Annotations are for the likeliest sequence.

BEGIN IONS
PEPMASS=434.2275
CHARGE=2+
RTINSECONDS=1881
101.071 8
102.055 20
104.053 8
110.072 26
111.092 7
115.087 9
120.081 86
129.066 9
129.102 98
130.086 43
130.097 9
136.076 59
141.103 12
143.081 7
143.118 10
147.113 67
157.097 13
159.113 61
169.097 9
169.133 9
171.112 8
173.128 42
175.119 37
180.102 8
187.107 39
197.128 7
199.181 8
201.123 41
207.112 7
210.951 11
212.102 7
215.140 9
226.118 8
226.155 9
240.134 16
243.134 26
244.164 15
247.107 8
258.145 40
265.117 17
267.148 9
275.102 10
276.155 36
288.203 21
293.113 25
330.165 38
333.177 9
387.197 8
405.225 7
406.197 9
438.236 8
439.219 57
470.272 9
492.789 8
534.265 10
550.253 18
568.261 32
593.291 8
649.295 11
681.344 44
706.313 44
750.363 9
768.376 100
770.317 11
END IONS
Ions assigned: 147.11 -> y(1), 276.16 -> y(2), 439.22 -> y(3), 568.26 -> y(4), 681.34 -> y(5), 768.38 -> y(6), 187.11 -> b(2), 129.10 -> y(1)-H2O, 130.09 -> y(1)-NH3, 258.15 -> y(2)-H2O, 550.25 -> y(4)-H2O, 750.36 -> y(6)-H2O, 169.10 -> b(2)-H2O, 159.11 -> a(2), 173.13 -> internal SL-CO, 201.12 -> internal SL, 215.14 -> internal LE-CO, 243.13 -> internal LE, 265.12 -> internal EY-CO, 275.10 -> internal EY-H2O, 293.11 -> internal EY, 330.17 -> internal SLE, 406.20 -> internal LEY, 102.06 -> E immonium, 136.08 -> Y immonium
Ranking:
#1 VSLEYEK (0.99)
Mods: none
Chemical formula: C39H62N8O14
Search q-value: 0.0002
Source protein: Chaperonin containing TCP1 subunit 6 (CCT6, Q9VXQ5)
Neutral mass: 866.440 Da
Order not shown by the fragments: none

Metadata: Species: Drosophila melanogaster. Proteolysis was carried out with trypsin. Instrument: Q Exactive (fragmentation by HCD).